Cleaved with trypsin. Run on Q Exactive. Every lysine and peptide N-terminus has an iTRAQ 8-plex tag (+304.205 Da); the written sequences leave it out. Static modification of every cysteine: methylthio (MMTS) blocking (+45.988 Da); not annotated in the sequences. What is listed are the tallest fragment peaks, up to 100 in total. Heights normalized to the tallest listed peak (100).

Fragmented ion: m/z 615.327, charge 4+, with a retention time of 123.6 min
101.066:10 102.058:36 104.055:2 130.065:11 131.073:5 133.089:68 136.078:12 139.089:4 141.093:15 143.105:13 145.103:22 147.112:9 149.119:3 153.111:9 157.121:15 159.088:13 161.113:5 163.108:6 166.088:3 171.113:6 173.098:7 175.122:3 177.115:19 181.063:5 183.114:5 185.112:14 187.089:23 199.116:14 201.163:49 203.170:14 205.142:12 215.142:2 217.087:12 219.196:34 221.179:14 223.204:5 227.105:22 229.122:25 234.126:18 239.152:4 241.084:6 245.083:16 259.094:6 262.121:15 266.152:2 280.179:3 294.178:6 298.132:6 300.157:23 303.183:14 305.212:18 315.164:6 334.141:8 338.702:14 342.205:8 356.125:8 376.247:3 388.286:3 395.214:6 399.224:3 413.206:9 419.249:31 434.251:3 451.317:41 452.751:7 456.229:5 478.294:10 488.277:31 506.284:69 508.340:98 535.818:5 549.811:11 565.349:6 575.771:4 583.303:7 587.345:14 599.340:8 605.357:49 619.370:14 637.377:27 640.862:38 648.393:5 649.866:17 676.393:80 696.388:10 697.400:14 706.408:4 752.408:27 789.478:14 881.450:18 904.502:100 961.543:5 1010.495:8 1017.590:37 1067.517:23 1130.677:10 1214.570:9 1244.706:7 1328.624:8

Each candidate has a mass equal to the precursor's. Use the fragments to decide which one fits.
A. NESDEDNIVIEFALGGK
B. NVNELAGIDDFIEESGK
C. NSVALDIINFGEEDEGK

Choice C, NSVALDIINFGEEDEGK. Matched b and y ions per candidate: 4 for A, 3 for B and 18 for C.

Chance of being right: 99%
Matched peaks:
  171.113 int. VA
  241.084 int. EE-H2O
  259.094 int. EE
  300.157 int. ALD
  305.212 tag ion
  334.141 int. FGE
  342.205 int. LDI
  399.224 int. VALD
  419.249 b1
  451.317 y1
  478.294 a2
  488.277 b2-H2O
  506.284 b2
  508.340 y2
  587.345 b3-H2O
  605.357 b3
  619.370 y3-H2O
  637.377 y3
  648.393 a4
  676.393 b4
  752.408 y4
  789.478 b5
  881.450 y5
  904.502 b6
  1010.495 y6
  1017.590 b7
  1067.517 y7
  1130.677 b8
  1214.570 y8
  1244.706 b9
  1328.624 y9